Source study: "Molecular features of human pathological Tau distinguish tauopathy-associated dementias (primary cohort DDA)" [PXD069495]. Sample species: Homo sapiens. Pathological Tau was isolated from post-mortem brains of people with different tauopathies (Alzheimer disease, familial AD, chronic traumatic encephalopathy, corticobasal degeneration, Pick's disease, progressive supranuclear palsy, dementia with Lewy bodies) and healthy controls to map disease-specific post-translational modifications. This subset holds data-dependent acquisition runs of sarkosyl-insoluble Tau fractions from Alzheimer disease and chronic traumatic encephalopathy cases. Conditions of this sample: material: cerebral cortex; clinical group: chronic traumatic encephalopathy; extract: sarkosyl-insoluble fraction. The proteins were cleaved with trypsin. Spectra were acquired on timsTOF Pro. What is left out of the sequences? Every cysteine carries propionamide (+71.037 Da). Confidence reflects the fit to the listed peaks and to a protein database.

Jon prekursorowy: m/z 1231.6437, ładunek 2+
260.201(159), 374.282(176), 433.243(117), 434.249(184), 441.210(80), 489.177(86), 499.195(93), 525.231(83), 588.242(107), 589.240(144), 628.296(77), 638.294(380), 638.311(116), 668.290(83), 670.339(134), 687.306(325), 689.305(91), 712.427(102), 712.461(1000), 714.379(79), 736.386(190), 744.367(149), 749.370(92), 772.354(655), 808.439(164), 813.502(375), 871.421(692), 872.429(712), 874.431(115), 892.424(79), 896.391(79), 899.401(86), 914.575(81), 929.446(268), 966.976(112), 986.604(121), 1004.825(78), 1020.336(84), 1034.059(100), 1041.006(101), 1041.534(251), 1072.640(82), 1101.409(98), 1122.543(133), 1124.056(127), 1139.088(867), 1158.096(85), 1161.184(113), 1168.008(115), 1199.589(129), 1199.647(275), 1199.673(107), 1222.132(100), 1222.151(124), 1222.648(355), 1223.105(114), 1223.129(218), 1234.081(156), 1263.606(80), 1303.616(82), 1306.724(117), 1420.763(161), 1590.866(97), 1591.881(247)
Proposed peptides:
1. ALPDM(+15.99)EVVGLNFSSATTPELLLK at M+1: 80%
Marked peaks: 260.201 y2, 687.306 int PDM(+15.99)EVV, 712.461 y6, 772.354 b7, 813.502 y7, 871.421 b8, 872.429 b8 13C, 1041.534 b10, 1072.640 y10, 1139.088 y21²⁺, 1222.151 p-H2O²⁺, 1222.648 p-NH3²⁺, 1306.724 y12, 1420.763 y13, 1590.866 y15, 1591.881 y15 13C